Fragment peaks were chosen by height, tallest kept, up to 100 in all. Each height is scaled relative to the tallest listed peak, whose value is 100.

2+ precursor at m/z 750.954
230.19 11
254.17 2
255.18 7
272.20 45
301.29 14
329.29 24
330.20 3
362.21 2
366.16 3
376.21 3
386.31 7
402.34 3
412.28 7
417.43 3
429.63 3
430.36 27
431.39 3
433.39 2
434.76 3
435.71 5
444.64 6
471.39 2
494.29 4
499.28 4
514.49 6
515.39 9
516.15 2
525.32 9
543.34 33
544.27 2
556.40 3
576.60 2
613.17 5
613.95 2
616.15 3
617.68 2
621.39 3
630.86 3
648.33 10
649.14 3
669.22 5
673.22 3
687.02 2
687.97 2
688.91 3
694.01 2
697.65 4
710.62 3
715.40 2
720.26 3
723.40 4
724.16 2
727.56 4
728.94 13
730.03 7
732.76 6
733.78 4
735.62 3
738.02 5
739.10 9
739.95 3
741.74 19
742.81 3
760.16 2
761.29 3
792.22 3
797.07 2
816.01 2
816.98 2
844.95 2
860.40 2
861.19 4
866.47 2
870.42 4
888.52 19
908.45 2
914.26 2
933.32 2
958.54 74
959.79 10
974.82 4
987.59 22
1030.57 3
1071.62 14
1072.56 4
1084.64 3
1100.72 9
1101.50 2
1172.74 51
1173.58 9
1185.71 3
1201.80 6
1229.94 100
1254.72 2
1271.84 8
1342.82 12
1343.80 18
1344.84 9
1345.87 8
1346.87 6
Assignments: 254.17 (y2-H2O); 255.18 (y2-NH3); 272.20 (y2); 301.29 (a1); 329.29 (b1); 402.34 (a2); 412.28 (b2-H2O); 430.36 (b2); 515.39 (a3); 525.32 (b3-H2O); 543.34 (b3); 544.27 (b3 M+1); 723.40 (b5-H2O); 888.52 (b6); 958.54 (y8); 987.59 (b7); 1071.62 (y9); 1072.56 (y9 M+1); 1100.72 (b8); 1172.74 (y10); 1173.58 (y10 M+1); 1201.80 (a9); 1229.94 (b9)
Best hit: (tmt)-VTLPTFVLEPR 99%
Molecular formula: C68[13C]4H118N15[15N]O18; Calculated mass: 1499.8915 Da; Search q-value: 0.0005; From protein: Oxysterol-binding protein-related protein 8 (PAPYR_5827, A0ABQ8UJ28); Organism: Paratrimastix pyriformis

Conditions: Species: Paratrimastix pyriformis. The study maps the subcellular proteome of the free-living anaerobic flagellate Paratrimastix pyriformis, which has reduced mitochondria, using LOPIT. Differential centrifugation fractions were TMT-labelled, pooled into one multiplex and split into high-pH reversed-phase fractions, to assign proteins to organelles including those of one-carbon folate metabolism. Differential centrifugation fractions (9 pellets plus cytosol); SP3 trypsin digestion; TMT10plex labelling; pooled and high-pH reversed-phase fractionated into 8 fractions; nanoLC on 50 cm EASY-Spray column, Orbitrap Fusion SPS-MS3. The sample: material: cells; tmt channels: differential centrifugation subcellular fractions (LOPIT). Cleaved with trypsin. The measurements used Orbitrap Fusion as the mass spectrometer and CID for fragmentation. Fragments were measured at unit resolution, so match them within 0.5 m/z.